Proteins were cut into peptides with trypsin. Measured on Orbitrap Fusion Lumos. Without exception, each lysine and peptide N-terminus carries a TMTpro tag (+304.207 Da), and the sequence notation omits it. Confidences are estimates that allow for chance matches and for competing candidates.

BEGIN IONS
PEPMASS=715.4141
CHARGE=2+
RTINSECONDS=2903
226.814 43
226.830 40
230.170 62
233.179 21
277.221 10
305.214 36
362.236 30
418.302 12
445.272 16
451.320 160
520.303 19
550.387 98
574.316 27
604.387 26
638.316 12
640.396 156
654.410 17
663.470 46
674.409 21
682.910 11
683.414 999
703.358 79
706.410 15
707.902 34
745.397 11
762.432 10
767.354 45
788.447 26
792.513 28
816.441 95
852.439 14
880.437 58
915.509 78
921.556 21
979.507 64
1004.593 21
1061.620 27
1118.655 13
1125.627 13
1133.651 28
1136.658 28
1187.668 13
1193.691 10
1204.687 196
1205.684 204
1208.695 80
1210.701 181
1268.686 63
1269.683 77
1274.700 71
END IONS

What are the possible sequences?
GM(+15.99)EEIVK (almost certain, 99%)

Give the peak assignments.
683.414	parent-CH4SO 2+
451.320	y1
550.387	y2
816.441	b5-CH4SO
703.358	b4-CH4SO
915.509	b6-CH4SO
979.507	b6
880.437	b5
663.470	y3
767.354	b4
305.214	intact tag
362.236	b1
792.513	y4
574.316	b3-CH4SO
921.556	y5
1004.593	y6-CH4SO
445.272	b2-CH4SO
706.410	parent-H2O 2+
852.439	a5
638.316	b3

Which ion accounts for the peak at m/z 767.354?
That peak, m/z 767.354, is b4: the first 4 residues (GMEE), charge 1+.

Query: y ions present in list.
y1, y2, y3, y4 and y5.

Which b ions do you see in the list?
b1, b3, b4, b5 and b6.

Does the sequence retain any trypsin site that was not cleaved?
Missed sites: 0.